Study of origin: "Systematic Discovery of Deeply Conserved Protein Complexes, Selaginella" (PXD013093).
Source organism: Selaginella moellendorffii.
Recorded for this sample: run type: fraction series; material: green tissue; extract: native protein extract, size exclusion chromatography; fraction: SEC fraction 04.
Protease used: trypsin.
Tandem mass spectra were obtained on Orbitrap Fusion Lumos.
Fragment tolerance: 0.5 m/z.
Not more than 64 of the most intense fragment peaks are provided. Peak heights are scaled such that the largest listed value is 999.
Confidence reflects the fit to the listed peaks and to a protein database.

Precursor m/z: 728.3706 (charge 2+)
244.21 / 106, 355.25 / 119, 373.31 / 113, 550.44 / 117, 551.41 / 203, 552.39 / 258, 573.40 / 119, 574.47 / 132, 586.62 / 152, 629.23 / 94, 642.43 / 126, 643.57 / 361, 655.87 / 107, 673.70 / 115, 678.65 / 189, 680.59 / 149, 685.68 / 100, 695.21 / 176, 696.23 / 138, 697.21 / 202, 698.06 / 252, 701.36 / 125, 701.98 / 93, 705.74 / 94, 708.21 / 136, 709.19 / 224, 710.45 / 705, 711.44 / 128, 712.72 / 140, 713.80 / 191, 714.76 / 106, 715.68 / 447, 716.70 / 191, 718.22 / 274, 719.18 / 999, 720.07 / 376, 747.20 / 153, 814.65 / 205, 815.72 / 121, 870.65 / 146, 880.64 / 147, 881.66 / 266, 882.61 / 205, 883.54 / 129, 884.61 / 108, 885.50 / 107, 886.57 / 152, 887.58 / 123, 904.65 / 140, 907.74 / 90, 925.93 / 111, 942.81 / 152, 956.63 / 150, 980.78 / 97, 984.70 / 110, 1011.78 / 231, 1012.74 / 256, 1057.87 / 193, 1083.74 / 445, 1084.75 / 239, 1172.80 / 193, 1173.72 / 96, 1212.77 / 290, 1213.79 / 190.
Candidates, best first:
1. VALDDQVENVEPK (firm)
Modified residues: none
Backbone bonds with an ion: 9 of 12
Protein: Uncharacterized protein (SELMODRAFT_446268, D8SPZ7)
Position in protein: 6682-6694
Species: Selaginella moellendorffii
Observed mass: 1454.727 Da
Order taken from the database: V1-A2, P12-K13
Fragment annotation: 373.31 [y3], 586.62 [y5], 642.43 [b6], 643.57 [y11^2], 715.68 [y6], 716.70 [y6 iso1], 719.18 [parent-18^2], 814.65 [y7], 815.72 [y7 iso1], 870.65 [b8], 942.81 [y8], 956.63 [a9], 984.70 [b9], 1083.74 [b10], 1084.75 [b10 iso1], 1172.80 [y10], 1173.72 [y10 iso1], 1212.77 [b11], 1213.79 [b11 iso1]